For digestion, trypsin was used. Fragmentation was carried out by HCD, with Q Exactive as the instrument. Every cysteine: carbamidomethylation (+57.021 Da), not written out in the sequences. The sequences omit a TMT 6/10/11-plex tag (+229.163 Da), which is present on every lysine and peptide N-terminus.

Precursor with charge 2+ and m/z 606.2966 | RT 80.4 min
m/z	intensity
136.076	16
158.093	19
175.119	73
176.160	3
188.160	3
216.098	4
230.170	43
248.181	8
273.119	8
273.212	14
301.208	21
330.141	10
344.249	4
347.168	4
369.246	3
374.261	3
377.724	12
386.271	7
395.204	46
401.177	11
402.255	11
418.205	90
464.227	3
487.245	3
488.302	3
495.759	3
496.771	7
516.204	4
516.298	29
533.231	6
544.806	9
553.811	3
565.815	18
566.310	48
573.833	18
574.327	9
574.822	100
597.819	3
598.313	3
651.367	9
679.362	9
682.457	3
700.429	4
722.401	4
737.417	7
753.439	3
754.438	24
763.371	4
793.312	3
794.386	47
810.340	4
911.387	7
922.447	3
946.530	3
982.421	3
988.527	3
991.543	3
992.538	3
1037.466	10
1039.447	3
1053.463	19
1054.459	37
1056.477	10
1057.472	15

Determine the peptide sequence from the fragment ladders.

Neutral mass 1210.579 Da (precursor m/z 606.2966, 2+).

From the C-terminus, the y series, with water plus one proton (19.018) as its origin:
y1 175.119: +156.101 = R
y3 347.168: +172.049 = tentatively D + G, order unknown
y4 418.205: +71.037 = A
y5 533.231: +115.026 = tentatively D
y7 810.340: +277.109 = tentatively N + Y, order unknown
y8 911.387: +101.047 = T
What is left from the last y ion to MH+: 300.20 = A with the terminal +229.16

b series, read from the N-terminus, beginning at a proton (1.007):
b1 301.208: +300.201 = A with the terminal +229.16
b2 402.255: +101.047 = T
b3 516.298: +114.043 = N
b4 679.362: +163.064 = Y
b5 794.386: +115.024 = tentatively D
b ion 922.447: +128.061 = tentatively Q, or A + G, order unknown
b ion 1037.466: +115.019 = D
Mass difference, last b ion to MH+ minus H2O: 156.11 = R

Joining the ladders at b 922.447 and y 347.168: 57.02 = G

Together the steps give ATNY{115.024}AGDR, with each open stretch written as its mass.

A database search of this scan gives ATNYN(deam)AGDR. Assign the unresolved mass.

115.024: N(deam), 115.027 by calculation
Total: 1210.578 Da calculated, 1210.579 Da from the precursor.

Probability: 99%
Explained peaks: 136.08 = imm. Y, 158.09 = y1-NH3, 175.12 = y1, 216.10 = int. TN, 230.17 = intact tag, 273.12 = y2-NH3, 273.21 = a1, 301.21 = b1, 330.14 = y3-NH3, 347.17 = y3, 374.26 = a2, 401.18 = y4-NH3, 402.26 = b2, 418.21 = y4, 488.30 = a3, 516.20 = y5-NH3, 516.30 = b3, 533.23 = y5, 651.37 = a4, 679.36 = b4, 793.31 = y7-NH3, 794.39 = b5, 810.34 = y7, 911.39 = y8, 922.45 = b7, 1037.47 = b8